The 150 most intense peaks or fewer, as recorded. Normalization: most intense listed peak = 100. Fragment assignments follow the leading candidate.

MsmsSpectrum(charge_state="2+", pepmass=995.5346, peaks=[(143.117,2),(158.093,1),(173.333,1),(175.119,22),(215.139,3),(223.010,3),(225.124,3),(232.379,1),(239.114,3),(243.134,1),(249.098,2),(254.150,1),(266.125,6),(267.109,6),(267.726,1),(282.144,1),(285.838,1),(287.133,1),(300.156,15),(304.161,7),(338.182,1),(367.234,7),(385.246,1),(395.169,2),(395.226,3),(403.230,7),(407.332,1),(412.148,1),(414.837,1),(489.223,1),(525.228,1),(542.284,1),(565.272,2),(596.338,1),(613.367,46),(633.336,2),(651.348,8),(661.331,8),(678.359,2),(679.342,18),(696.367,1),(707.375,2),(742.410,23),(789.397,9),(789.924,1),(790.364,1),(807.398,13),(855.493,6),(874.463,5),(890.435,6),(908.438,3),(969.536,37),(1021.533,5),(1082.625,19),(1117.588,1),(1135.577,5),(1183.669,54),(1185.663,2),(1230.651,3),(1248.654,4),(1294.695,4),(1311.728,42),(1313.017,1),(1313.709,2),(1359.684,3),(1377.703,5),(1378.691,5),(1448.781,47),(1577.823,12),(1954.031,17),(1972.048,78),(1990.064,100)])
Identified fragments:
y1 +R: 175.119
y2 +E: 304.161
y3 +V: 403.230
y5 +PI: 613.367
y6 +E: 742.410
y7 +I: 855.493
y8 +N: 969.536
y9 +I: 1082.625
y10 +T: 1183.669
y11 +Q: 1311.728
y12 +H: 1448.781
y13 +E: 1577.823
y15(2+) +GI: 874.463
b2 +EL: 243.134
b3 +G: 300.156
b5 +IE: 542.284
b6 +H: 679.342
b7 +Q: 807.398
b9 +TI: 1021.533
b10 +N: 1135.577
b11 +I: 1248.654
b12 +E: 1377.703
y1-NH3: 158.093
y2-NH3: 287.133
y5-NH3: 596.338
y11-NH3: 1294.695
b2-H2O: 225.124
b3-H2O: 282.144
b4-H2O: 395.226
b6-H2O: 661.331
b7-H2O: 789.397
b8-H2O: 890.435
b11-H2O: 1230.651
b12-H2O: 1359.684
a2: 215.139
a6: 651.348
prec: 1990.064
internal-EH-CO: 239.114
internal-EH-H2O: 249.098
internal-HQ: 266.125
internal-EH: 267.109
internal-EHQ: 395.169
Proposed sequence: ELGIEHQTINIEPIVER [99%]
Molecular formula: C87H144N24O29
Bonds covered: 14 of 16
Residues whose order the peaks leave open: E1-L2, P13-I14

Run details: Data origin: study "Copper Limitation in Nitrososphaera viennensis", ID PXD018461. The analysed material came from Nitrososphaera viennensis EN76. Protease used: trypsin. The experiment used Q Exactive Plus as its mass spectrometer. Peaks come from MaxQuant's processed lists, in which most multiply charged fragments are given as 1+.